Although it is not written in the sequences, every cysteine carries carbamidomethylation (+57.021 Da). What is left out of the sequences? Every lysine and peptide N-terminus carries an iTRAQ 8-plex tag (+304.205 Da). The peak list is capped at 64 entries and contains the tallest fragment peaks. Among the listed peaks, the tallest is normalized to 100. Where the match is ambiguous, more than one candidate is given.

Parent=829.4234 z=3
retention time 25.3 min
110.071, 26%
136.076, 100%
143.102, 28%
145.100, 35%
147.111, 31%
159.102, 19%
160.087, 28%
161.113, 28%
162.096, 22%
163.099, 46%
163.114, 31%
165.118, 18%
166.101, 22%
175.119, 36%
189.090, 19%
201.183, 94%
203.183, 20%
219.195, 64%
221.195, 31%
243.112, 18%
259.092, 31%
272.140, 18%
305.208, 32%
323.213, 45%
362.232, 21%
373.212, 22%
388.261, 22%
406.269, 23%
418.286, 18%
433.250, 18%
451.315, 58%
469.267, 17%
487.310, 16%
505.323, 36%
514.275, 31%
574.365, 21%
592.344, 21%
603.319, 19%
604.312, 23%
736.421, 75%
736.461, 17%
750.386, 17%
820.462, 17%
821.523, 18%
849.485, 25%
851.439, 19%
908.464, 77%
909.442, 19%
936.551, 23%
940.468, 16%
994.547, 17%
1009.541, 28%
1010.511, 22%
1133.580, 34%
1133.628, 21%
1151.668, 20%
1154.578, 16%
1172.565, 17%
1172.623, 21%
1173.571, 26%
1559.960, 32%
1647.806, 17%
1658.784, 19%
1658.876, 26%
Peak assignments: y1+ at 175.119 | y5+ at 603.319 | y6+ at 750.386 | y7+ at 851.439 | y8+ at 908.464 | y10+ at 1172.565 | b2+ at 505.323 | b5+ at 736.421 | b6+ at 849.485 | y2-NH3+ at 272.140 | y10-H2O+ at 1154.578 | b2-H2O+ at 487.310 | b10-H2O+ at 1133.628 | Imm-Y at 136.076
Candidate: TVSSGISGASYYTGTFNTVNR - 90%
Modifications: only the fixed ones
Elemental formula: C101[13C]7H168N29[15N]O37
Mass error: +3.7 ppm
Intensity explained: 27%
Bonds covered: 9 of 20
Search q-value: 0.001

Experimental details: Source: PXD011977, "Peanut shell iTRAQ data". Organism of origin: Arachis hypogaea. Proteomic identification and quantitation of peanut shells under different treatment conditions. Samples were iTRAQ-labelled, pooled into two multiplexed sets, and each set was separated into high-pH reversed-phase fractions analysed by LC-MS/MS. Conditions of this sample: run type: fraction series; material: shell; extract: high-pH reversed-phase peptide fraction; itraq channels: mixed treatment conditions. Cleavage enzyme: trypsin. Analysis was carried out on TripleTOF 5600.